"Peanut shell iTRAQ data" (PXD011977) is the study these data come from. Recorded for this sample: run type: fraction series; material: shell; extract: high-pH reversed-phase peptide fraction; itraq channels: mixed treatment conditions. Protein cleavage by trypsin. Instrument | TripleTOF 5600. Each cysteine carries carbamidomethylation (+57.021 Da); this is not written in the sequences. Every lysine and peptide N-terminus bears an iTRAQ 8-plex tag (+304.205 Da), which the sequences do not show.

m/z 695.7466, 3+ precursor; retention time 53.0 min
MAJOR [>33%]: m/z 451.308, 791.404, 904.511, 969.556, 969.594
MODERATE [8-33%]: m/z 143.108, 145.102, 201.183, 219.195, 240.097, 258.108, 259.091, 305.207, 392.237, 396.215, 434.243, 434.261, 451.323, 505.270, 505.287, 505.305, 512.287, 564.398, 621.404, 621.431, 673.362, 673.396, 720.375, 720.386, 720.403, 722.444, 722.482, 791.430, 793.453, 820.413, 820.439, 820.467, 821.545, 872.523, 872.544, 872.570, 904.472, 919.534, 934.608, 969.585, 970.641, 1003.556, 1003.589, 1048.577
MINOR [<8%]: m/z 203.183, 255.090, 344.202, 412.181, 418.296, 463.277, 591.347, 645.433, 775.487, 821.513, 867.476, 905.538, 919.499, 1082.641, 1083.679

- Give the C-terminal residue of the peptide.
  Arginine (R)

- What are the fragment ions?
  m/z 775.487: y(7)
m/z 872.544: y(8) +P
m/z 969.585: y(9) +P
m/z 463.277: b(2) +SA
m/z 591.347: b(3) +Q
m/z 720.386: b(4) +E
m/z 791.430: b(5) +A
m/z 904.511: b(6) +I
m/z 1003.589: b(7) +V

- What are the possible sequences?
  - SAQEAIVLPPFVAIAVR	0.99

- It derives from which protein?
  Sucrose synthase (Ahy_B06g080596, A0A444YIE4), residues 76 to 92 (not unique: other genes encoding it, 1).

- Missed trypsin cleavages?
  No, none.

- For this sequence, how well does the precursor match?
  Computed m/z 695.7506, giving -5.8 ppm error.